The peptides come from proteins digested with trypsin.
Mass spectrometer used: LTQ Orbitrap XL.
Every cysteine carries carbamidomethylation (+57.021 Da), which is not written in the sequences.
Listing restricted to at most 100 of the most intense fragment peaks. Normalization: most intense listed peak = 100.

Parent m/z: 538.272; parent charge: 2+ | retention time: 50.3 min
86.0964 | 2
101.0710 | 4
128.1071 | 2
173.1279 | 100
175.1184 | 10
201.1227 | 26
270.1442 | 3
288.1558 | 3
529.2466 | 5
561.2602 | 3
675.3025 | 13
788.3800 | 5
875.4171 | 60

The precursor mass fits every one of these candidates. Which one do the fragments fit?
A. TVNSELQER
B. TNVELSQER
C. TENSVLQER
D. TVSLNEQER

Answer D: TVSLNEQER. Matched b and y fragment ions: 3 for A, 1 for B, 1 for C and 7 for D.

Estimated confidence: almost certain, 99%
Peak assignments: a2 at 173.1279, y7 at 875.4171, b2 at 201.1227, y5 at 675.3025, y1 at 175.1184, y6 at 788.3800, immonium Q at 101.0710, b3-H2O at 270.1442, y4 at 561.2602, b3 at 288.1558, immonium L/I at 86.0964